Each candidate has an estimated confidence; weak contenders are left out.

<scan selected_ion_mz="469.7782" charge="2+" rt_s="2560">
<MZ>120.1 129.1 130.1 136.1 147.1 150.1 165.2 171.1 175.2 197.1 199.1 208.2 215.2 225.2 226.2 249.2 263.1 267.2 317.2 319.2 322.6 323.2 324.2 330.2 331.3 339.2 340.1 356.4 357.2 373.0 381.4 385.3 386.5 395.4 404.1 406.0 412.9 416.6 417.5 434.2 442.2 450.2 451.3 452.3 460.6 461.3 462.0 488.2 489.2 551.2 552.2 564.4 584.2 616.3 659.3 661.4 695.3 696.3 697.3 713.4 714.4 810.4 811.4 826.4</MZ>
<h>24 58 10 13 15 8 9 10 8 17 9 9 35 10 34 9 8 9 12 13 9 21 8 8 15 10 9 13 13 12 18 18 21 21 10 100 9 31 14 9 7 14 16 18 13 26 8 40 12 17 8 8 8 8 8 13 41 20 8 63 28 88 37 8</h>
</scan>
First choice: KPPKPQLM
Probability correct: 99%
Modifications: none | Formula: C43H75N11O10S | Mass error: -0.1 ppm | Explained intensity: 42% | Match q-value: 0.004 | Protein: Eukaryotic translation initiation factor 3 subunit A (Eif3a, P23116) | Position in protein: 265-272 | Neutral mass: 937.542 Da | Termini: one end was not made by the enzyme | Order not shown by the fragments: P5-Q6
Peak annotations:
406.0 y7++
810.4 y7
713.4 y6
488.2 y4
811.4 y7 iso1
226.2 b2
714.4 y6 iso1
323.2 b3
451.3 b4
460.6 precursor-H2O++
489.2 y4 iso1
208.2 b2-H2O
434.2 b4-NH3
150.1 y1
263.1 y2
659.3 b6-NH3
616.3 y5

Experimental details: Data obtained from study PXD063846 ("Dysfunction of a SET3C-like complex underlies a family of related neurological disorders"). Species: Mus musculus. Protein cleavage by trypsin. Fragmentation was carried out by HCD. Expect fragment mass errors of up to 0.5 m/z.